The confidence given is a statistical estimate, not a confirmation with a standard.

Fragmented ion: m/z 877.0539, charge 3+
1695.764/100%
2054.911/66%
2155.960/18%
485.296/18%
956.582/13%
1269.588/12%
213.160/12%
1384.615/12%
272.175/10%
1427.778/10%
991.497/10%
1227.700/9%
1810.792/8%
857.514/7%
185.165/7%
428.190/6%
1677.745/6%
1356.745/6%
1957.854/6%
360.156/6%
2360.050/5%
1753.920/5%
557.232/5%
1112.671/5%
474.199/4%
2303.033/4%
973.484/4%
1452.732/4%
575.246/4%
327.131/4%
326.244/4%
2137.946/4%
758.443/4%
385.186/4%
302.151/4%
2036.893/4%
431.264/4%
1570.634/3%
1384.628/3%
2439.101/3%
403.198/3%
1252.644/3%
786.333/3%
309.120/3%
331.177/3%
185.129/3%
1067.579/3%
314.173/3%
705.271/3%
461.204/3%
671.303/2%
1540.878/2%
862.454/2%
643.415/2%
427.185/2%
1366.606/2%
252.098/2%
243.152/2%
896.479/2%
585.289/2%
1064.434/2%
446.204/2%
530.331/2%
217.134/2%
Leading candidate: DGPGFTPFDPVDDYDEYVDGRPR
Probability: 0.99
Next best: none close
Mods: none; Calculated monoisotopic mass: 2628.1405 Da; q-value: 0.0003; Species: Streptomyces rimosus; Precursor neutral mass: 2628.140 Da; Order taken from the database: D1-P3, P10-D12, Y14-D15, Y17-D19, G20-R21, P22-R23
Annotated peaks:
- 272.175: y2
- 485.296: y4
- 243.152: y4++
- 862.454: y7
- 991.497: y8
- 1269.588: y10
- 1384.615: y11
- 1695.764: y14
- 1810.792: y15
- 1957.854: y16
- 2054.911: y17
- 2155.960: y18
- 2303.033: y19
- 2360.050: y20
- 327.131: b4
- 474.199: b5
- 575.246: b6
- 973.484: y8-H2O
- 1366.606: y11-H2O
- 1677.745: y14-H2O
- 2036.893: y17-H2O
- 2137.946: y18-H2O
- 2439.101: y21-H2O
- 252.098: b3-H2O
- 309.120: b4-H2O
- 557.232: b6-H2O
- 446.204: a5
- 302.151: int PGF
- 360.156: int PFD
- 403.198: int PGFT
- 427.185: int DPVD
- 461.204: int TPFD
- 671.303: int PFDPVD
- 705.271: int PVDDYD

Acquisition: Taxon: Streptomyces rimosus subsp. rimosus. Multi-omics comparison of wild-type Streptomyces rimosus with a classical-mutagenesis oxytetracycline hyperproducer, and a derivative in which the oxytetracycline cluster was deleted, grown in mannitol minimal medium. Label-free proteomes were taken during the oxytetracycline production phase (24 h) in biological triplicates. The runs here are MaxQuant peak-list partitions that each contain spectra from all samples. Sample conditions: material: cells. Enzyme: trypsin. Data acquired on Q Exactive HF. These are deconvoluted peaks, so an ion of higher charge, the precursor included, can appear at its 1+ m/z.